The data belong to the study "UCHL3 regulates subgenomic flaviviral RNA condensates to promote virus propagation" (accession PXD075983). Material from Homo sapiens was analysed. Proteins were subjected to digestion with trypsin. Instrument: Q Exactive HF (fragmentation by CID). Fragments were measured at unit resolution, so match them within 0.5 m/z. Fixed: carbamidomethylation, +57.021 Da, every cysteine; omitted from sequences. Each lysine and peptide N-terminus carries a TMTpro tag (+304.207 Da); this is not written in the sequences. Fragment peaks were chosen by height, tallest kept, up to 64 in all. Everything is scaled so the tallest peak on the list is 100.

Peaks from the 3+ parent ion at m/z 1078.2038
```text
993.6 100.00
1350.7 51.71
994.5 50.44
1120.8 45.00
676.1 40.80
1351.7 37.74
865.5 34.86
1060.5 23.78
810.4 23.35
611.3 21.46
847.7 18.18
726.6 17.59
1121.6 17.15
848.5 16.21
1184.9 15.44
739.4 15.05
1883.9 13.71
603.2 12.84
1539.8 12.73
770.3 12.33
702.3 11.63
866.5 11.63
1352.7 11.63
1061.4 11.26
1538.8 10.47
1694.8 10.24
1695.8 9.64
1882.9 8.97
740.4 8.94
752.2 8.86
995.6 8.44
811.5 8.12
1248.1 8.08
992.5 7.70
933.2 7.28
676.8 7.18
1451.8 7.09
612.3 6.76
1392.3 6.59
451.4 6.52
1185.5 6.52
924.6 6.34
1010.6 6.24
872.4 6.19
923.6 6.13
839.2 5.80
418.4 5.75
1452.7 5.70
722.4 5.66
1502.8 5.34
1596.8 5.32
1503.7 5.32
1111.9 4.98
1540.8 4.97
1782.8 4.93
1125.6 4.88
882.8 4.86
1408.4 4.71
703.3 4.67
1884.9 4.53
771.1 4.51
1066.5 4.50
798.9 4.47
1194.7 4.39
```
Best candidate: ISSSSVQPCSEEVSTPQDSLAQCK
Match confidence: very high
Mods: only the fixed ones
Error: +0.3 ppm
Cleavages seen: 13 of 23
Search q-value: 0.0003
Organism: Homo sapiens
Annotation: b1 (418.4), y1 (451.4), y2 (611.3), y2 M+1 (612.3), y9^2 (676.1), y3-NH3 (722.4), y10^2 (726.6), y3 (739.4), y3 M+1 (740.4), y4 (810.4), y4 M+1 (811.5), b13^2 (847.7), b6 (865.5), b6 M+1 (866.5), y5 (923.6), b7 (993.6), b7 M+1 (994.5), y6 (1010.6), y17^2 (1120.8), y7 (1125.6), y18^2 (1184.9), y9 (1350.7), y9 M+1 (1351.7), y23^2 (1408.4), y10 (1451.8), y10 M+1 (1452.7), y11 (1538.8), b13 (1694.8), b13 M+1 (1695.8), b15 (1882.9)